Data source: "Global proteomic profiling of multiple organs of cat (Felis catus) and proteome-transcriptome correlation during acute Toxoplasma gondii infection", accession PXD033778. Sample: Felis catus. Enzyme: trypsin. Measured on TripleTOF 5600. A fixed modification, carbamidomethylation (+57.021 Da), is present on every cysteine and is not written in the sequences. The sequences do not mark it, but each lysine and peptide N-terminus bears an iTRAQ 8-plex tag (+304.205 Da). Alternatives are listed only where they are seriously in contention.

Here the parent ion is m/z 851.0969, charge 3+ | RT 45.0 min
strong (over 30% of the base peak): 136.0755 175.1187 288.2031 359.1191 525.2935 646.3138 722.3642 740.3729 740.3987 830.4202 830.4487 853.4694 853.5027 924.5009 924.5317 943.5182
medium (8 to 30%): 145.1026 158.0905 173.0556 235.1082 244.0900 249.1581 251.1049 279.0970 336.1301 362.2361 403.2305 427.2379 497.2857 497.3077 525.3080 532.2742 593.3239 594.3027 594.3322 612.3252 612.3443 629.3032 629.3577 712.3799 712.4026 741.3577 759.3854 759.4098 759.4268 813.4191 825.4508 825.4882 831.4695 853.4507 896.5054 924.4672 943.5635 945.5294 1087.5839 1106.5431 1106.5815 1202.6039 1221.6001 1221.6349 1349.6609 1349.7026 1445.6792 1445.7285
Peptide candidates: {"GYSQLAYDGADYIALNEDLR": "confident, 99%"}
Theoretical neutral mass: 2550.2545 Da
Intensity explained: 59%
Bond coverage: 18 of 19
Neutral mass: 2550.269 Da
Annotated peaks: 175.1187 is y1; 288.2031 is y2; 403.2305 is y3; 532.2742 is y4; 646.3138 is y5; 759.4098 is y6; 830.4487 is y7; 943.5182 is y8; 1106.5815 is y9; 1221.6001 is y10; 1349.6609 is y12; 362.2361 is b1; 525.2935 is b2; 612.3252 is b3; 740.3987 is b4; 853.4694 is b5; 924.5009 is b6; 1087.5839 is b7; 1202.6039 is b8; 1445.6792 is b11; 158.0905 is y1-NH3; 813.4191 is y7-NH3; 722.3642 is b4-H2O; 497.3077 is a2; 173.0556 is int DG; 235.1082 is int AY; 244.0900 is int NE; 279.0970 is int YD; 359.1191 is int NED; 136.0755 is Y immonium